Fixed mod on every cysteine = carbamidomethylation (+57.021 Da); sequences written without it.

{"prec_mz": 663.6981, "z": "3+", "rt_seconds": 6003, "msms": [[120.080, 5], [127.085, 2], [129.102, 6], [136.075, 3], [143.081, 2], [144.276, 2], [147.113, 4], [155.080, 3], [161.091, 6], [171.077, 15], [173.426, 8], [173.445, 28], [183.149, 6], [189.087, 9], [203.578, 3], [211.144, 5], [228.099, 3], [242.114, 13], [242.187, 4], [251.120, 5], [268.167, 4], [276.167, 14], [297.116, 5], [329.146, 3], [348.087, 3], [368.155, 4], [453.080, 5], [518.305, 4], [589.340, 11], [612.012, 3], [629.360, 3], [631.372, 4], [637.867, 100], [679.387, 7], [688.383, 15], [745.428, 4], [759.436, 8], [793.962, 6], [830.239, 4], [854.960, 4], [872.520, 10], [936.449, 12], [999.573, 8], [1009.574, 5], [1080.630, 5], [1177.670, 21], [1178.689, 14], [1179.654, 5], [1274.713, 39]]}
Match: TSASGPLTPPAHLQLLETR (confidence 99%)
Modified residues: none | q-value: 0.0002 | Source protein: WD repeat-containing protein 62 (Wdr62, Q3U3T8) | Residues: 1357-1375 | Observed mass: 1988.072 Da
Labelled peaks: 637.867: y11++, 1274.713: y11, 1177.670: y10, 688.383: y12++, 171.077: b2-H2O, 276.167: y2, 242.114: b3-H2O, 589.340: y10++, 872.520: y7, 189.087: b2, 759.436: y6, 679.387: y12-H2O++, 183.149: int. PL-CO, 161.091: a2, 211.144: int. PL, 1009.574: y8, 1080.630: y9, 268.167: int. GPL, 631.372: y5, 629.360: y11-NH3++, 329.146: b4-H2O, 155.080: int. GP, 127.085: int. GP-CO

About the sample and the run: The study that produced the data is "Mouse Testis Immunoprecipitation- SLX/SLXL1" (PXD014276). The sample originates from Mus musculus. The sample: material: testis lysate; treatment: SLX/SLXL1 antibody immunoprecipitation. Peptides were produced with trypsin as the protease. Method used for fragmentation: HCD.